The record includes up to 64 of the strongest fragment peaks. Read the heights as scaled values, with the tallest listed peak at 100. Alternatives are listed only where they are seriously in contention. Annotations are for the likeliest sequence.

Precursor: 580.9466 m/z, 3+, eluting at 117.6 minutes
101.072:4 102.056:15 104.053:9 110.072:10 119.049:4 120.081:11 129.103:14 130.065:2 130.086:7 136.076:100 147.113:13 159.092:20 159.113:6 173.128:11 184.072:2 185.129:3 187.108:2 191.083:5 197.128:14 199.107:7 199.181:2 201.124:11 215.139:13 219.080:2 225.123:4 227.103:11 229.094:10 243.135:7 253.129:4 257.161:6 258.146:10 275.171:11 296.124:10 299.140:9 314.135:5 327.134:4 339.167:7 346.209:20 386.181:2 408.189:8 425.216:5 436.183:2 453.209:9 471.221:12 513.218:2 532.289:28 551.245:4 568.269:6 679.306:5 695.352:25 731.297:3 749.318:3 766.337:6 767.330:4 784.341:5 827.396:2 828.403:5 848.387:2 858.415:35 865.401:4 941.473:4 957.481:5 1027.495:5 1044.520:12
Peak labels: 136.076 is imm Y | 858.415 is y6 | 532.289 is y4 | 695.352 is y5 | 346.209 is y3 | 159.092 is imm W | 102.056 is a1 | 129.103 is y1-18 | 147.113 is y1 | 215.139 is a2 | 1044.520 is y8 | 471.221 is b4 | 275.171 is y2 | 227.103 is int. PE | 296.124 is int. PES-18 | 229.094 is int. NN | 258.146 is y2-17 | 453.209 is b4-18 | 299.140 is int. YY-28 | 199.107 is int. PE-28 | 130.086 is y1-17 | 339.167 is b3-18 | 243.135 is b2 | 159.113 is int. SV-28 | 257.161 is y2-18 | 568.269 is b5 | 766.337 is b7-18 | 1027.495 is y8-17 | 314.135 is int. PES | 957.481 is y7 | 679.306 is b6-18 | 784.341 is b7 | 865.401 is b8-18 | 225.123 is b2-18 | 551.245 is b5-17 | 101.072 is imm Q | 767.330 is b7-17 | 327.134 is int. YY | 513.218 is int. YYW | 386.181 is int. WAQ | 187.108 is int. SV
Proposed peptides:
  EINNPESVYYWAQK, 0.99
Molecular formula: C80H113N19O25; Mass error: +1.4 ppm; Protein: Deoxyhypusine synthase (DHPS, P49366); Precursor neutral mass: 1739.818 Da

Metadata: The sample is from Homo sapiens. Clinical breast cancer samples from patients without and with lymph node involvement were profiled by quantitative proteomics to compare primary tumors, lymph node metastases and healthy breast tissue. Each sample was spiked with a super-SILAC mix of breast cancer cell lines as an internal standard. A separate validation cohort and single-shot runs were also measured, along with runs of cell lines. Digestion of the proteins employed trypsin. Frag. method: HCD.